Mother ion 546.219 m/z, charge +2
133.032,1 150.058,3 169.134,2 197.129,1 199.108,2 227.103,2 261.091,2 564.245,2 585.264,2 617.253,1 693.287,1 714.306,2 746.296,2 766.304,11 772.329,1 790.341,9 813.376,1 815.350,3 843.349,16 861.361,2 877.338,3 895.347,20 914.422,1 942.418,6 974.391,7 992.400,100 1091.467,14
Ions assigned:
mz,ion
150.058,y1
261.091,y2-H2O
564.245,y4
693.287,y5
772.329,y6-H2O
790.341,y6
Sequence: EGDPEEREM (90%)
Mods: none; Chemical formula: C42H66N12O20S; Monoisotopic mass: 1090.4237 Da; Matched intensity: 8%; Bonds covered: 4 of 8; From protein: Zinc finger protein 697 (ZNF697, Q5TEC3); Organism: Homo sapiens; Order not shown by the fragments: E1-D3, E6-E8
Probable second peptide in the scan: VPESRDEEM [z=2] - b2 197.129, y6 766.304, b7 813.376, y7 895.347, b8 942.418, y8 992.400

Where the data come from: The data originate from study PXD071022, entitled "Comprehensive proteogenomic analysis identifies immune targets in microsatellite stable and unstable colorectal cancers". Biological source: Homo sapiens. Experimental condition: material: primary tumor tissue (rectum); clinical group: rectum adenocarcinoma; extract: HLA class I peptides (W6/32 immunoprecipitation). No digest: the peptides were measured without adding a protease. Measurements were performed with Orbitrap Ascend as the instrument.